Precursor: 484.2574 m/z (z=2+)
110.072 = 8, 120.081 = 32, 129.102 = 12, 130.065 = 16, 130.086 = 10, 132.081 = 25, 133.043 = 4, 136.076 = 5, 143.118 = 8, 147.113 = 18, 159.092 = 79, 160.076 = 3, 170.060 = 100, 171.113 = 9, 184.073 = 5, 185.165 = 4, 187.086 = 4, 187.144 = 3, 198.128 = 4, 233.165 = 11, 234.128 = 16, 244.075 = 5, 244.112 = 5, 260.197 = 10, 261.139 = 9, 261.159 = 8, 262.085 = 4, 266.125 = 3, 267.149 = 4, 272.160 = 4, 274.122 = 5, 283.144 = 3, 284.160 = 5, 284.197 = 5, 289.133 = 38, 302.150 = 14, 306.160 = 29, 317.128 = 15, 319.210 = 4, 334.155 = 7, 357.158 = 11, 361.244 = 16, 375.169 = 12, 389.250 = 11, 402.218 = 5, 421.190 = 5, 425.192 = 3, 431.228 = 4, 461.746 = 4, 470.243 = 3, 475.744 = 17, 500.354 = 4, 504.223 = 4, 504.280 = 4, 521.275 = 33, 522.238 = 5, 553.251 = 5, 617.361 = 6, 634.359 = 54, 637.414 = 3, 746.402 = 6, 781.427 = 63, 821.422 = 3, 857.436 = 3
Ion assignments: [(147.113, "y1"), (260.197, "y2"), (361.244, "y3"), (521.275, "y4"), (261.139, "y4^2+"), (634.359, "y5"), (781.427, "y6"), (334.155, "b2"), (129.102, "y1-H2O"), (130.086, "y1-NH3"), (306.160, "a2"), (475.744, "parent-NH3^2+"), (233.165, "FI-CO internal"), (244.075, "C[Carbamidomethyl]T-H2O internal"), (261.159, "FI internal"), (262.085, "C[Carbamidomethyl]T internal"), (274.122, "IC[Carbamidomethyl] internal"), (357.158, "IC[Carbamidomethyl]T-H2O internal"), (375.169, "IC[Carbamidomethyl]T internal"), (421.190, "FIC[Carbamidomethyl] internal"), (522.238, "FIC[Carbamidomethyl]T internal"), (120.081, "imm(F)"), (133.043, "imm(C(cam))"), (159.092, "imm(W)")]
First choice: WFIC[Carbamidomethyl]TLK
Conf.: 0.99
Modifications: carbamidomethylation on C4 | Calculated monoisotopic mass: 966.4997 Da | Cleavages seen: 6 of 6 | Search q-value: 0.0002 | Species: Phaffia rhodozyma | Order not fixed by the main ion series: none

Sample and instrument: The sample was sourced from Phaffia rhodozyma. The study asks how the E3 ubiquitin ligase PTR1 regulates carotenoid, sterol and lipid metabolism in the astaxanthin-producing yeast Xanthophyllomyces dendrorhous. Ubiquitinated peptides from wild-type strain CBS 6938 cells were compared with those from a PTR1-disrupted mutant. Sample conditions: strain: CBS 6938; genotype: wild type; material: cells; time: 12 h culture; extract: K-ε-GG ubiquitin remnant peptide enrichment. Enzyme used for proteolysis: trypsin. Spectra from Q Exactive HF-X, fragmentation method HCD.